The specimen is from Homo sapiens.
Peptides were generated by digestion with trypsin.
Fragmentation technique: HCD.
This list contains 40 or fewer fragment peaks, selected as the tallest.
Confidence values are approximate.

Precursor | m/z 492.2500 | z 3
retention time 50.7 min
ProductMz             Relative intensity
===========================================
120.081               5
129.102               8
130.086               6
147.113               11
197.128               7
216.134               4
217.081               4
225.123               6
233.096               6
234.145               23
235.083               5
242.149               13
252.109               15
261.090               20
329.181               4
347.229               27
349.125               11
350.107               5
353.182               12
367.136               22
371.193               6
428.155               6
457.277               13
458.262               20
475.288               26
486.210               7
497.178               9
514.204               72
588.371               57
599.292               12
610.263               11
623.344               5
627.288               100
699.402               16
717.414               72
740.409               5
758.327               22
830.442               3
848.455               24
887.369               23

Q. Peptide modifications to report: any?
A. No modifications to list.

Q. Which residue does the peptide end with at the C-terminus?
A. That is lysine (K).

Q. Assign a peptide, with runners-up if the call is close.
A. NHDFLMEIQLSK (very strong)

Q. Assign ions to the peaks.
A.
120.081,imm F
129.102,y1-H2O
130.086,y1-NH3
147.113,y1
216.134,y2-H2O
233.096,int ME-CO
234.145,y2
235.083,b2-NH3
242.149,int IQ
252.109,b2
261.090,int ME
329.181,int QLS
347.229,y3
349.125,b3-H2O
350.107,b3-NH3
353.182,int EIQ-H2O
367.136,b3
371.193,int EIQ
457.277,y4-H2O
458.262,y4-NH3
475.288,y4
486.210,a4
497.178,b4-NH3
514.204,b4
588.371,y5
599.292,a5
610.263,b5-NH3
627.288,b5
699.402,y6-H2O
717.414,y6
758.327,b6
830.442,y7-H2O
848.455,y7
887.369,b7

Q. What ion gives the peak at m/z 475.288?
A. Assignment for m/z 475.288: y4, i.e. the last 4 residues (QLSK), charge 1+.

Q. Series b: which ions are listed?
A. b2, b3, b4, b5, b6 and b7.

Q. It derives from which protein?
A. Autophagy-related protein 2 homolog B (ATG2B, Q96BY7), residues 1603 to 1614.